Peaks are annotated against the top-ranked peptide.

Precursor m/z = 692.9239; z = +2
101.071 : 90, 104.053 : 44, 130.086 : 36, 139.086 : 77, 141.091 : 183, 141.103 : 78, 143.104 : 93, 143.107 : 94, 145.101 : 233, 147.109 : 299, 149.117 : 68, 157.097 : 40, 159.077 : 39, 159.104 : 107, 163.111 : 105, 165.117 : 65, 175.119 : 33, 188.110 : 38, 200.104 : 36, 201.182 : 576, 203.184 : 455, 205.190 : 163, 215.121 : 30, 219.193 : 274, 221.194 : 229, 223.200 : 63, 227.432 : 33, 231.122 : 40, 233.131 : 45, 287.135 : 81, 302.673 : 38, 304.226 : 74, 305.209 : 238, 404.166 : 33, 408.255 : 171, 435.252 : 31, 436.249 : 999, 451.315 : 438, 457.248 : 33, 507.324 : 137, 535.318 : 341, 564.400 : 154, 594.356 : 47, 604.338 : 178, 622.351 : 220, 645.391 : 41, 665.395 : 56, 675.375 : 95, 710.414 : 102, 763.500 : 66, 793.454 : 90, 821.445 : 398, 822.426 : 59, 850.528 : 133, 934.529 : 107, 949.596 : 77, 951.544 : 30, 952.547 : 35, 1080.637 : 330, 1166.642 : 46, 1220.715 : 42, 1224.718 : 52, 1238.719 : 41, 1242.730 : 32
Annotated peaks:
451.32 y1 +K[iTRAQ8plex]
564.40 y2 +I
763.50 y4 +AQ
850.53 y5 +S
949.60 y6 +V
436.25 b1 +[iTRAQ8plex]-M
535.32 b2 +V
622.35 b3 +S
821.45 b5 +AQ
934.53 b6 +I
604.34 b3-H2O
675.38 b4-H2O
408.26 a1
507.32 a2
594.36 a3
793.45 a5
159.08 int. SA
200.10 int. AQ
287.14 int. SAQ
101.07 imm Q
104.05 imm M
305.21 whole tag
Suggested sequence: [iTRAQ8plex]-MVSAQIK[iTRAQ8plex] 0.95
PTMs: an iTRAQ 8-plex tag on the N-terminus and an iTRAQ 8-plex tag on K7
Monoisotopic mass: 1383.8369 Da
Precursor mass error: -2.7 ppm
Intensity explained: 48%
Bonds covered: 5 of 6
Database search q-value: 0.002
Source protein: C-1-tetrahydrofolate synthase, cytoplasmic (MTHFD1, A0A452DNI3)
Location: 11-17

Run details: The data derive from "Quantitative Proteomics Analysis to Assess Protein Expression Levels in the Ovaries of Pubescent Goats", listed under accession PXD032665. This sample is of Capra hircus origin. Sample details: strain: Anhui white goat; material: ovary; itraq mix: prepubertal and pubertal ovaries. Enzymatic digestion was performed using trypsin. The measurements were made on Q Exactive HF.